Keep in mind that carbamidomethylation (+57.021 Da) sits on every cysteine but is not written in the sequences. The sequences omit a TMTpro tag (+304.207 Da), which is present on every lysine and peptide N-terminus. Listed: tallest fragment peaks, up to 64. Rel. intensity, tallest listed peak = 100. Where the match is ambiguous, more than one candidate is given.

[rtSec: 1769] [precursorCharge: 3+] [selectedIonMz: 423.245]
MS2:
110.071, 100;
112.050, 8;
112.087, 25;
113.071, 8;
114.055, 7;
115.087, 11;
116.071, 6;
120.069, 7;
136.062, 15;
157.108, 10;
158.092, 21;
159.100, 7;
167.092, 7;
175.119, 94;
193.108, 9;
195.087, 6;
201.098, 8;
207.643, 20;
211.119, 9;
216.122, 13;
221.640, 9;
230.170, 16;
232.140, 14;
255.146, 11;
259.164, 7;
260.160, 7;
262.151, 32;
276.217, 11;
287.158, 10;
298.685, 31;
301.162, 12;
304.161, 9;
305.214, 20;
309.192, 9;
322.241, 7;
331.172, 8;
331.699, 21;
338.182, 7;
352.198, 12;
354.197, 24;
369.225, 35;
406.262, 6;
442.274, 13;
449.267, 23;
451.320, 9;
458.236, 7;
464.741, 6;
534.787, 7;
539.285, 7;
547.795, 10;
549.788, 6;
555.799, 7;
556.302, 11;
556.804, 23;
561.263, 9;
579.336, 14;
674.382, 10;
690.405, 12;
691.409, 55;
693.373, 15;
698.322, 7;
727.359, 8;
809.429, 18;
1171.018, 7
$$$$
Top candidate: HTEARPPR
Probability: 90%
Not ruled out: none
Elemental formula: C48[13C]7H91N17[15N]2O15
Calculated mass: 1266.7118 Da
Backbone bonds with an ion: 4 of 7
Protein: Coronin-7 (CORO7, P57737)
Protein positions: 11-18
Measured neutral mass: 1266.713 Da
Order taken from the database: T2-E3, A4-R5
Peak assignments:
110.071 immonium H
112.087 immonium R-NH3
157.108 y1-H2O
158.092 y1-NH3
175.119 y1
221.640 b1 2+
255.146 y2-NH3
298.685 y5 2+
305.214 tag ion
352.198 y3-NH3
354.197 y6-H2O 2+
369.225 y3
442.274 b1
458.236 internal TEAR
579.336 y5-NH3
809.429 y7-NH3

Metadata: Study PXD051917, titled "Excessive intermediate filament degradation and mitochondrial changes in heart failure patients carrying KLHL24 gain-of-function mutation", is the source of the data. The sample comes from Homo sapiens. Digestion enzyme: trypsin. Instrument: Orbitrap Exploris 480, HCD.